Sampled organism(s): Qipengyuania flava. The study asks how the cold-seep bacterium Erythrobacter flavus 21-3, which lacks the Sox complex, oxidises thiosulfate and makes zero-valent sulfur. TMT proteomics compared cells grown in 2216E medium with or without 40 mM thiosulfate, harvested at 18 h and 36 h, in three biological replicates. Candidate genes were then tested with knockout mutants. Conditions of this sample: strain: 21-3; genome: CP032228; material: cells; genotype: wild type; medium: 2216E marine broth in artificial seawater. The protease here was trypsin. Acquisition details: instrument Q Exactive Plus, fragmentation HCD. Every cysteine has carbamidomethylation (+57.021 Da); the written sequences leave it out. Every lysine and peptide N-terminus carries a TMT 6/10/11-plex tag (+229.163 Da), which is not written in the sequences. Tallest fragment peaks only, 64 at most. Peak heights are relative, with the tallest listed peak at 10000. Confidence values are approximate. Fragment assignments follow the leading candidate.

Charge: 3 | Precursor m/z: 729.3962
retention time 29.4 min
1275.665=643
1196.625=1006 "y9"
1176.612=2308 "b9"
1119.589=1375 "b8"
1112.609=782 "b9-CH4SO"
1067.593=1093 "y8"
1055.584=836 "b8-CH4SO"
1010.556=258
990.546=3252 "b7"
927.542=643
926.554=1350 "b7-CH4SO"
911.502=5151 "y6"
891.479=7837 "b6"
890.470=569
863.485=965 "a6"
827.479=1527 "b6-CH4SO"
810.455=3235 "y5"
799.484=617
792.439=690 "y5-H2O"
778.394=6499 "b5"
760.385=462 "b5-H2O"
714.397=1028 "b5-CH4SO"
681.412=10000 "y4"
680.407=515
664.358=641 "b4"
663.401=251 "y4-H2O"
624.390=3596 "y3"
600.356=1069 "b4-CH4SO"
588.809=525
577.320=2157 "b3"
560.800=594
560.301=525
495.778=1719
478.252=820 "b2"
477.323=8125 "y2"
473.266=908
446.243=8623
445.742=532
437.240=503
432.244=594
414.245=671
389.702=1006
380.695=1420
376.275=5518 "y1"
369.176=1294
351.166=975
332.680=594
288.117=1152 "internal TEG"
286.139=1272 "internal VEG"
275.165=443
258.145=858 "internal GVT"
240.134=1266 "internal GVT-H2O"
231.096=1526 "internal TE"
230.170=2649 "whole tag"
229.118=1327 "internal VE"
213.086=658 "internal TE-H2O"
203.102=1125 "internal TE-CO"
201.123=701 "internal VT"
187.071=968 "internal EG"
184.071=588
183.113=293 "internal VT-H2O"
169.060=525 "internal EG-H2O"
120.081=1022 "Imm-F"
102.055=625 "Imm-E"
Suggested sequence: TM(ox)VSNLVEGVTEGFTK, very strong
PTMs: oxidation on M2
Molecular formula: C90[13C]8H162N20[15N]2O31S
Protein: Large ribosomal subunit protein uL6 (rplF, A0A222ETZ5)
Position in protein: 70-85
Order not shown by the fragments: T1-M2